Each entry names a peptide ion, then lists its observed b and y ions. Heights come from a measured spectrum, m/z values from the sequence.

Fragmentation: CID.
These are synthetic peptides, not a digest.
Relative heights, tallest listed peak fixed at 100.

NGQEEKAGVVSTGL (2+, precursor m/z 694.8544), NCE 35
290.171:10 [y3]
300.130:5 [b3]
377.203:32 [y4]
379.177:1 [b7²⁺]
416.250:1 [y9²⁺]
429.173:6 [b4]
457.222:2 [b9²⁺]
476.271:32 [y5]
506.757:7 [b10²⁺]
545.293:1 [y11²⁺]
550.273:3 [b11²⁺]
558.215:10 [b5]
575.340:5 [y6]
600.796:8 [b12²⁺]
609.322:9 [y12²⁺]
629.307:16 [b13²⁺]
632.361:9 [y7]
637.833:6 [y13²⁺]
686.310:25 [b6]
703.398:5 [y8]
757.348:12 [b7]
814.369:7 [b8]
831.493:10 [y9]
913.437:60 [b9]
960.536:12 [y10]
1012.506:100 [b10]
1089.579:16 [y11]
1099.538:24 [b11]
1200.585:2 [b12]
1217.637:6 [y12]
1257.607:1 [b13]

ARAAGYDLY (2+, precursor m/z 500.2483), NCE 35
182.081:35 [y1]
214.124:1 [b5²⁺]
228.146:1 [b2]
295.165:9 [y2]
299.183:1 [b3]
353.169:2 [b7²⁺]
370.220:3 [b4]
409.711:53 [b8²⁺]
410.192:53 [y3]
427.241:1 [b5]
573.255:1 [y4]
590.305:14 [b6]
630.277:1 [y5]
701.314:1 [y6]
705.331:22 [b7]
772.351:2 [y7]
818.416:100 [b8]
928.452:1 [y8]

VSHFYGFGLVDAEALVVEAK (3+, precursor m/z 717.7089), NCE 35
218.150:6 [y2]
273.168:1 [y5²⁺]
324.167:1 [b3]
346.164:1 [b6²⁺]
347.193:33 [y3]
365.229:1 [y7²⁺]
419.698:1 [b7²⁺]
446.261:69 [y4]
448.208:8 [b8²⁺]
465.269:3 [y9²⁺]
471.235:2 [b4]
504.751:19 [b9²⁺]
522.782:4 [y10²⁺]
545.329:80 [y5]
554.285:36 [b10²⁺]
572.316:15 [y11²⁺]
611.798:27 [b11²⁺]
628.858:2 [y12²⁺]
634.298:8 [b5]
647.317:18 [b12²⁺]
657.369:9 [y13²⁺]
658.413:60 [y6]
691.320:5 [b6]
729.451:53 [y7]
747.357:61 [b14²⁺]
759.414:3 [y15²⁺]
803.899:77 [b15²⁺]
838.388:6 [b7]
840.946:9 [y16²⁺]
853.433:100 [b16²⁺]
858.493:49 [y8]
895.410:17 [b8]
902.967:92 [b17²⁺]
914.480:1 [y17²⁺]
929.530:29 [y9]
967.488:40 [b18²⁺]
983.009:1 [y18²⁺]
1003.007:20 [b19²⁺]
1008.494:37 [b9]
1026.526:4 [y19²⁺]
1044.557:71 [y10]
1107.562:11 [b10]
1143.626:11 [y11]
1222.589:4 [b11]
1256.710:1 [y12]
1293.626:1 [b12]
1313.731:1 [y13]
1422.669:1 [b13]
1460.800:2 [y14]
1493.706:1 [b14]
1517.821:1 [y15]
1606.790:1 [b15]
1705.858:1 [b16]

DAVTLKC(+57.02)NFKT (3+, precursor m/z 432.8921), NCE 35
187.071:16 [b2]
198.118:1 [y3²⁺]
248.160:1 [y2]
255.140:1 [y4²⁺]
286.140:10 [b3]
314.687:1 [b6²⁺]
335.155:1 [y5²⁺]
387.187:3 [b4]
395.229:4 [y3]
399.202:4 [y6²⁺]
451.724:1 [b8²⁺]
455.744:8 [y7²⁺]
500.271:2 [b5]
506.268:100 [y8²⁺]
509.272:2 [y4]
525.258:2 [b9²⁺]
555.802:66 [y9²⁺]
589.305:2 [b10²⁺]
591.321:1 [y10²⁺]
628.366:1 [b6]
669.302:1 [y5]
788.397:1 [b7]
797.397:1 [y6]
902.440:1 [b8]
910.482:1 [y7]
1049.508:1 [b9]

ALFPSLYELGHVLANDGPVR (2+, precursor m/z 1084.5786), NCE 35
332.197:1 [b3]
371.240:1 [y3]
428.262:44 [y4]
429.250:6 [b4]
516.282:1 [b5]
539.294:1 [y10²⁺]
543.289:2 [y5]
624.346:2 [y12²⁺]
629.366:3 [b6]
657.331:9 [y6]
664.356:1 [b12²⁺]
688.868:1 [y13²⁺]
728.369:16 [y7]
756.417:2 [b14²⁺]
770.399:3 [y14²⁺]
792.429:2 [b7]
813.438:2 [b15²⁺]
826.941:3 [y15²⁺]
841.453:32 [y8]
870.457:3 [y16²⁺]
870.951:3 [b16²⁺]
899.462:1 [b17²⁺]
918.984:100 [y17²⁺]
921.472:9 [b8]
940.521:17 [y9]
992.518:38 [y18²⁺]
997.523:5 [b19²⁺]
1034.556:6 [b9]
1049.060:2 [y19²⁺]
1077.580:8 [y10]
1091.577:1 [b10]
1134.601:42 [y11]
1228.636:10 [b11]
1247.686:22 [y12]
1327.704:21 [b12]
1376.728:17 [y13]
1440.789:13 [b13]
1511.826:8 [b14]
1539.791:19 [y14]
1625.869:4 [b15]
1652.875:3 [y15]
1739.907:2 [y16]
1740.896:29 [b16]
1797.917:1 [b17]
1836.960:6 [y17]
1894.970:1 [b18]
1994.038:3 [b19]

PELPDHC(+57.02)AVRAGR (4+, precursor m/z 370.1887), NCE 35
152.092:1 [y3²⁺]
175.119:4 [y1]
210.466:1 [y6³⁺]
227.103:30 [b2]
230.143:1 [y4²⁺]
232.140:2 [y2]
263.810:3 [y7³⁺]
279.677:3 [y5²⁺]
303.178:5 [y3]
309.496:100 [y8³⁺]
315.196:29 [y6²⁺]
340.187:24 [b3]
345.166:20 [b6²⁺]
347.838:9 [y9³⁺]
392.526:2 [b10³⁺]
395.211:80 [y7²⁺]
416.205:2 [b11³⁺]
417.884:72 [y11³⁺]
425.182:7 [b7²⁺]
435.212:3 [b12³⁺]
437.239:2 [b4]
459.279:2 [y4]
460.700:14 [b8²⁺]
460.898:14 [y12³⁺]
463.741:37 [y8²⁺]
510.234:1 [b9²⁺]
521.254:14 [y9²⁺]
552.266:24 [b5]
558.347:1 [y5]
569.780:49 [y10²⁺]
588.285:1 [b10²⁺]
626.322:1 [y11²⁺]
629.384:1 [y6]
689.325:1 [b6]
690.844:1 [y12²⁺]

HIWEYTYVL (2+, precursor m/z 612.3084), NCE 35
231.170:4 [y2]
251.150:1 [b2]
365.171:1 [b5²⁺]
394.234:1 [y3]
415.695:1 [b6²⁺]
437.230:1 [b3]
495.281:1 [y4]
497.227:15 [b7²⁺]
546.761:100 [b8²⁺]
566.272:1 [b4]
658.345:1 [y5]
729.336:2 [b5]
787.387:1 [y6]
830.383:3 [b6]
973.467:1 [y7]
993.446:21 [b7]
1092.515:5 [b8]

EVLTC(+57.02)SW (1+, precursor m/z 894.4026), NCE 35
292.129:3 [y2]
342.202:2 [b3]
443.250:5 [b4]
452.160:34 [y3]
553.208:100 [y4]
603.281:16 [b5]
666.292:99 [y5]
690.313:55 [b6]
765.360:1 [y6]

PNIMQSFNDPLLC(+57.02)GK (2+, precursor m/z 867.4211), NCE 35
325.187:18 [b3]
364.165:20 [y3]
456.228:9 [b4]
477.249:12 [y4]
532.266:1 [y9²⁺]
584.286:14 [b5]
590.333:2 [y5]
639.811:1 [y11²⁺]
671.318:7 [b6]
687.386:100 [y6]
705.331:1 [y12²⁺]
761.873:1 [y13²⁺]
802.413:18 [y7]
818.387:7 [b7]
916.456:26 [y8]
932.429:8 [b8]
1047.456:71 [b9]
1063.524:28 [y9]
1144.509:1 [b10]
1150.556:63 [y10]
1257.593:9 [b11]
1278.615:26 [y11]
1370.677:19 [b12]
1409.655:28 [y12]
1522.739:9 [y13]
1530.708:10 [b13]
1587.729:2 [b14]
1636.782:1 [y14]

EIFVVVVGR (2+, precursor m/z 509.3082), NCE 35
175.119:2 [y1]
232.140:37 [y2]
243.134:10 [b2]
265.176:1 [y5²⁺]
314.711:1 [y6²⁺]
331.209:47 [y3]
388.245:9 [y7²⁺]
390.202:8 [b3]
430.277:82 [y4]
444.787:1 [y8²⁺]
489.271:17 [b4]
529.346:100 [y5]
588.339:14 [b5]
628.414:18 [y6]
687.408:7 [b6]
775.482:36 [y7]
786.476:8 [b7]
843.497:1 [b8]
888.567:1 [y8]

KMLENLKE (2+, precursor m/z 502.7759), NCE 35
148.060:6 [y1]
251.638:1 [b4²⁺]
252.145:1 [y4²⁺]
260.143:7 [b2]
276.155:20 [y2]
365.202:1 [b6²⁺]
373.208:11 [y6²⁺]
373.227:11 [b3]
389.239:6 [y3]
429.249:18 [b7²⁺]
438.728:9 [y7²⁺]
503.282:1 [y4]
616.312:8 [b5]
632.325:18 [y5]
729.396:100 [b6]
745.409:68 [y6]
857.491:43 [b7]
876.450:100 [y7]